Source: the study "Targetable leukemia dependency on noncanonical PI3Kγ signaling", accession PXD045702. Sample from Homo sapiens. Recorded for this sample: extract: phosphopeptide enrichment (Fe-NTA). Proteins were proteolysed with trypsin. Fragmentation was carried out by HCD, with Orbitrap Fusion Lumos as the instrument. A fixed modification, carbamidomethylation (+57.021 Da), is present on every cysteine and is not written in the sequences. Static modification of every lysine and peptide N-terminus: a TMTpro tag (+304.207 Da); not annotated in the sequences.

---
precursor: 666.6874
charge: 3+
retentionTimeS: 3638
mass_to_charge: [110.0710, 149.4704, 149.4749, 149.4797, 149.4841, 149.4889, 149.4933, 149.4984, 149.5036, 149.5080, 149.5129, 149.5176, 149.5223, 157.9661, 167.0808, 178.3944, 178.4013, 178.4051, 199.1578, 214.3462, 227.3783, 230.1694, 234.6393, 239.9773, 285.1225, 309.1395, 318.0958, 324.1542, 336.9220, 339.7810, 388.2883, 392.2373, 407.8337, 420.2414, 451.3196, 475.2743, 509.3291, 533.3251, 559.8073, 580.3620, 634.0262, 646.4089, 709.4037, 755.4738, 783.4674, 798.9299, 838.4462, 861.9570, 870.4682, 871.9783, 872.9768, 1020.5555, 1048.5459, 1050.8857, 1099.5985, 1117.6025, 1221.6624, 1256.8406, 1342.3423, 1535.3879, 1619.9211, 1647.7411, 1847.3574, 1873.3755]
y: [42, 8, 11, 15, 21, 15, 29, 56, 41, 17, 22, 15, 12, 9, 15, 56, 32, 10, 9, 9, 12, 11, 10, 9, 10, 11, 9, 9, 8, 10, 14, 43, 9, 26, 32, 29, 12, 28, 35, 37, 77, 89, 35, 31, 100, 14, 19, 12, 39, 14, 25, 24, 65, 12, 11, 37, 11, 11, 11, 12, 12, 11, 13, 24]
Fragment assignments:
451.3196  y1
580.3620  y2
709.4037  y3
838.4462  y4
420.2414  b1
533.3251  b2
646.4089  b3
783.4674  b4
392.2373  b4^2+
1020.5555  y6-98
1117.6025  y7-98
475.2743  b6-98^2+
755.4738  a4
634.0262  p-98^3+
110.0710  immonium H
Possible peptides: {"DLLHPS(ph)LEEEK": "very strong, 99%"}
Modified residues: phosphorylation on S6 | Calculated mass: 1997.0368 Da | Error: +1.8 ppm | Intensity explained: 43% | Bonds covered: 8 of 10 | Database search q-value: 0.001 | From protein: Ribosomal protein eS27-like (RPS27L, Q71UM5) | Protein's organism: Homo sapiens | Order not shown by the fragments: P5-L7